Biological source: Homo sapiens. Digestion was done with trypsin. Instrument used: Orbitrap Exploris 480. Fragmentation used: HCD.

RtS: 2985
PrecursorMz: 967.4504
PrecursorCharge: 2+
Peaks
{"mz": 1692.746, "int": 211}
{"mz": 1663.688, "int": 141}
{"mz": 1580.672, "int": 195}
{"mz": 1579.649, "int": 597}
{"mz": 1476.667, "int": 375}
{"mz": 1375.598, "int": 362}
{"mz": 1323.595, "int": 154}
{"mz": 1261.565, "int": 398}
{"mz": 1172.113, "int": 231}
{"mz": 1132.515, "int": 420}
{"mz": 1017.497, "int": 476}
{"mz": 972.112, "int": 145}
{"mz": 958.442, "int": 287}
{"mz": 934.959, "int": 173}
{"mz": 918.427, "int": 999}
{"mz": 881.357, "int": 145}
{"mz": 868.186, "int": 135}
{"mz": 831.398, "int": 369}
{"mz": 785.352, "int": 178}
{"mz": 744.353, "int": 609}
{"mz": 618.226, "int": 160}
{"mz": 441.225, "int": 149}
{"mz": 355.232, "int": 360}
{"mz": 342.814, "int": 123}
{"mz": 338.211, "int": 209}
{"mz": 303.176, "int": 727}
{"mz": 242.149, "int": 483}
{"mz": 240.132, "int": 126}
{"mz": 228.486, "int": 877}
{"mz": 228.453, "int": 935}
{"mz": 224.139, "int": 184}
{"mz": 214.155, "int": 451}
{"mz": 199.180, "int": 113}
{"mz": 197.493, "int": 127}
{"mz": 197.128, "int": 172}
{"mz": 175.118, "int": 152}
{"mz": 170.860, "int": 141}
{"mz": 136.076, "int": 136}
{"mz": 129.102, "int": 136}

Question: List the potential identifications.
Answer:
1) QLLCTNEDVSSPASADQR (confident, 99%)

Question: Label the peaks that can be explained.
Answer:
- 918.427: y9
- 303.176: y2
- 744.353: y7
- 1579.649: y15
- 242.149: b2
- 1017.497: y10
- 214.155: a2
- 1132.515: y11
- 1261.565: y12
- 1476.667: y14
- 831.398: y8
- 1375.598: y13
- 355.232: b3
- 958.442: precursor-H2O^2
- 1692.746: y16
- 338.211: b3-NH3
- 224.139: b2-H2O
- 785.352: b7-NH3
- 175.118: y1
- 441.225: b4-NH3

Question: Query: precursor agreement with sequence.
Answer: The calculated m/z is 967.4496, so the error is +0.8 ppm.

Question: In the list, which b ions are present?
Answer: b2 and b3.